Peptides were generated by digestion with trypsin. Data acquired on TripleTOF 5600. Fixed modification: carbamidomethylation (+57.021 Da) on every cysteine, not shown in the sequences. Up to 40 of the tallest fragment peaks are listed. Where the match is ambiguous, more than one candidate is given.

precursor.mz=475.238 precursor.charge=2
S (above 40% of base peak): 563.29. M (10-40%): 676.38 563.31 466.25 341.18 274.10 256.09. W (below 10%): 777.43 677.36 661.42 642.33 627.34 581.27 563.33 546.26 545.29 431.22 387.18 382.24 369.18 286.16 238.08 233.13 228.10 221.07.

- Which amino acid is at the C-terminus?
  Arginine, symbol R.

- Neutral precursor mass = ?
  The expression (m/z − 1.00728) × 2 evaluates to 948.461 Da.

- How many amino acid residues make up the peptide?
  8 residues in total.

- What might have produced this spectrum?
  DGTIPYQR
Probability: 99%

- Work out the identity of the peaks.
  y3 (466.25), y4 (563.29), y5 (676.38), y6 (777.43), b3 (274.10), b4 (387.18), y4-NH3 (546.26), b3-H2O (256.09), b4-H2O (369.18)